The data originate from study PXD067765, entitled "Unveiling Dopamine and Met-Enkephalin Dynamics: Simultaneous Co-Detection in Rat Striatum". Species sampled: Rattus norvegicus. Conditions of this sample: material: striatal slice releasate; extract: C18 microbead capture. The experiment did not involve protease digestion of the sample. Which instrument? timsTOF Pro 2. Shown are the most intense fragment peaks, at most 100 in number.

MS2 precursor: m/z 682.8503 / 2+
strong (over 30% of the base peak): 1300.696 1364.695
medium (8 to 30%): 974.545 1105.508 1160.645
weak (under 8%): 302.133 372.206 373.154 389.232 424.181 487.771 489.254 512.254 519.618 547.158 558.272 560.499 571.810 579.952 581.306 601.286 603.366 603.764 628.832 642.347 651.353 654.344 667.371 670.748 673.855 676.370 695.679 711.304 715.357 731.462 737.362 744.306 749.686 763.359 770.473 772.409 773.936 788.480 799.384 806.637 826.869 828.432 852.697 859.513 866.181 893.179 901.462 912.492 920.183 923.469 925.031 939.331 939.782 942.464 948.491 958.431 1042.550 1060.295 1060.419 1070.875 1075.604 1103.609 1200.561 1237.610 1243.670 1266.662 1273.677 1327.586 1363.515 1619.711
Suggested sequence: GM[Oxidation]SVDAGKTIELK (prob. 0.99)
PTMs: oxidation on M2 | Formula: C57H101N15O21S | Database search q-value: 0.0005 | Protein match: Microtubule-associated protein 2 (Map2, P15146) | Organism: Rattus norvegicus | Observed mass: 1363.686 Da
Matched peaks: {"y_3": 389.23, "y_5": 603.37, "y_6": 731.46, "y_7": 788.48, "y_8": 859.51, "y_9": 974.55, "y_9^2": 487.77, "y_11": 1160.65, "y_12^2": 654.34, "b_11": 1105.51, "y_3-NH3": 372.21, "y_7-H2O": 770.47, "y_11-H2O^2": 571.81, "y_12-CH4SO": 1243.67, "b_4-H2O": 373.15, "b_9-CH4SO": 799.38, "b_12-H2O": 1200.56, "b_12-NH3^2": 601.29, "prec-H2O^2": 673.86, "prec": 1364.70, "internal SVD": 302.13}